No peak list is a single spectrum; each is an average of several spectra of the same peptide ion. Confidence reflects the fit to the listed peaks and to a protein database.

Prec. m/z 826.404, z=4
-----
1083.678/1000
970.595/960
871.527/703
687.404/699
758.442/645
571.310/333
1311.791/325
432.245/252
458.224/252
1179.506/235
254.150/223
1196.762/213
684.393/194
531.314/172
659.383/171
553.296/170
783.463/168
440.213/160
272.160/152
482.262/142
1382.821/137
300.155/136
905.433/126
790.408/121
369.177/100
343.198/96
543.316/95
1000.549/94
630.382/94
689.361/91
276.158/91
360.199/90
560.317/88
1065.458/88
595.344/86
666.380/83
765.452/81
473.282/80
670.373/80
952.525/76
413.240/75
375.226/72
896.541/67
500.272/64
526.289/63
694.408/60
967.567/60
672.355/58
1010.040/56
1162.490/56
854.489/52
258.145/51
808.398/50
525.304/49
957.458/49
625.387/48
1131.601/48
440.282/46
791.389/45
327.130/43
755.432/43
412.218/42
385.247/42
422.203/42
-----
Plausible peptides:
- STGGC(+57.02)GLGLAIVHSIALAMGGTVNC(+57.02)DTSELGGAR - 60%
Matched peaks: 360.199 = y4, 473.282 = y5, 689.361 = y7, 790.408 = y8, 905.433 = y9, 1065.458 = y10, 1162.490 = y11-NH3, 1179.506 = y11

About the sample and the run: Source species: Escherichia coli. Which fragmentation method? HCD.